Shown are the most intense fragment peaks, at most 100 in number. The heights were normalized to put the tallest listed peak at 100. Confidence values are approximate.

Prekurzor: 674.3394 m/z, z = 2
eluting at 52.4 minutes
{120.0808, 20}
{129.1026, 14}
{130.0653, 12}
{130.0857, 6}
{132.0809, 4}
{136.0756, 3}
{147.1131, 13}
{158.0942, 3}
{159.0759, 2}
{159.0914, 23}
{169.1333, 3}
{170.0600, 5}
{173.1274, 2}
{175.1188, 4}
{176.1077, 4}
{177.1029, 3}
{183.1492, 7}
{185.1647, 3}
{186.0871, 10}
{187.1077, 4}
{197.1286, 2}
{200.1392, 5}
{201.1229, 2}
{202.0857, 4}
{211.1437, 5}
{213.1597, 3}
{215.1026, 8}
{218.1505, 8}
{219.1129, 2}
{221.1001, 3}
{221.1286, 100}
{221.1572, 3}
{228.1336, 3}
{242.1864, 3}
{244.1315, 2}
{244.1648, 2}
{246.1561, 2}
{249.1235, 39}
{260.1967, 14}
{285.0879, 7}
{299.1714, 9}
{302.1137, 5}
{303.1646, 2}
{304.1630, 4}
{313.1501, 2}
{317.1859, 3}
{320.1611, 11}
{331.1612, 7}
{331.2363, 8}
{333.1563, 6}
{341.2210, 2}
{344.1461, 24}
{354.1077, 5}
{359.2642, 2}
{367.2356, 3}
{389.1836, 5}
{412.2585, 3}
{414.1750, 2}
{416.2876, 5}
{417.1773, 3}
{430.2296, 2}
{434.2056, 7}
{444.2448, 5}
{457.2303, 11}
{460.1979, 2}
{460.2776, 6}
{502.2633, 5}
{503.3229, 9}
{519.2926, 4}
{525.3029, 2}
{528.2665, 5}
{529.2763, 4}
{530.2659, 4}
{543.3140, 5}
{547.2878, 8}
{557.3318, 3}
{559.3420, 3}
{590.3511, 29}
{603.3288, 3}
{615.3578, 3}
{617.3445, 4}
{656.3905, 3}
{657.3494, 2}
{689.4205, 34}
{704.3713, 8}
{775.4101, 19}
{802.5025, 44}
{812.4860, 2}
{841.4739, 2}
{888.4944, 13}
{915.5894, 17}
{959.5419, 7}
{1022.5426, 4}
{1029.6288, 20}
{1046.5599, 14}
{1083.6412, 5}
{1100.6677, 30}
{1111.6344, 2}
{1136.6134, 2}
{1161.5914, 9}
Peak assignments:
- y2 +RE, 304.1630
- y4 +WL, 603.3288
- y5 +T, 704.3713
- y6 +A, 775.4101
- y7 +L, 888.4944
- y8 +A, 959.5419
- y9 +S, 1046.5599
- y10 +D, 1161.5914
- b2 +WD, 302.1137
- immonium W, 159.0914
Peptide candidates: {"WDSALATWLRE": "high"}
Modified residues: none
Molecular formula: C62H90N16O18
Precursor error: +1.7 ppm
Bonds covered: 8 of 10
Measured neutral mass: 1346.664 Da
Apparently also in the isolation window: TFANLLVSSGVIK (2+, m/z 674.90): y1 147.1131, b2 249.1235, y2 260.1967, b3 320.1611, y3 359.2642, y4 416.2876, b4 434.2056, y5 503.3229, b5 547.2878, y6 590.3511, y7 689.4205, y8 802.5025, y9 915.5894, y10 1029.6288, y11 1100.6677

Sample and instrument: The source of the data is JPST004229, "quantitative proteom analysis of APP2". Species sampled: Arabidopsis thaliana. The study examines how Rubisco large subunit (RbcL) in Arabidopsis is processed at its N-terminus by chloroplast aminopeptidases (MetAP1C, AMPP2) and the acetyltransferase GNAT7. It asks how disrupting this pathway affects Rubisco assembly, stimulation and stability. This dataset is a quantitative proteome analysis related to AMPP2. Cleaved with trypsin. Spectra were recorded on Orbitrap Exploris 480 using HCD fragmentation.